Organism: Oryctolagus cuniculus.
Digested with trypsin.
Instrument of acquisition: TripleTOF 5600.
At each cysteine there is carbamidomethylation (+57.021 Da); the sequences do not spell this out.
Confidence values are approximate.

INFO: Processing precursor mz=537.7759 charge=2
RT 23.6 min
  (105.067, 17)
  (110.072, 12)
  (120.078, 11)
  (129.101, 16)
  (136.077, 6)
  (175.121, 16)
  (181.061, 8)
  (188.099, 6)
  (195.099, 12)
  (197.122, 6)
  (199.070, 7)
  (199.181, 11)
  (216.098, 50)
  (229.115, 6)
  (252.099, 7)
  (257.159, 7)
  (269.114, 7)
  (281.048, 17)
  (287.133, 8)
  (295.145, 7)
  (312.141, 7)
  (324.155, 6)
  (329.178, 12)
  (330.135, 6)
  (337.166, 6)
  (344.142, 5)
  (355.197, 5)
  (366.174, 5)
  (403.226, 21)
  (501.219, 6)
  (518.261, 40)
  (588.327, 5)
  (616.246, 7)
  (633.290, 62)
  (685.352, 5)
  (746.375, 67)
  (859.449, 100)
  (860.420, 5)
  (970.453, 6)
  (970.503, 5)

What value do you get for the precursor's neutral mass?
Result 1073.537 Da; calc: (m/z − 1.00728) × 2.

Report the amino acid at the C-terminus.
R, that is, arginine.

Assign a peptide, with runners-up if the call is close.
SQLIDDVER
Probability correct: 99%
Competing matches: none

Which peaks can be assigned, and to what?
175.121 = y1, 199.070 = b2-NH3, 216.098 = b2, 287.133 = y2-NH3, 329.178 = b3, 403.226 = y3, 518.261 = y4, 616.246 = y5-NH3, 633.290 = y5, 746.375 = y6, 859.449 = y7

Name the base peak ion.
m/z 859.449 is y7: the last 7 residues (LIDDVER), charge 1+.

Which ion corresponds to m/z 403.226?
Ion: y3. m/z: 403.226. Corresponds to the last 3 residues (VER), charge 1+.

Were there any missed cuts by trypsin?
No.

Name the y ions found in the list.
y1, y3, y4, y5, y6 and y7.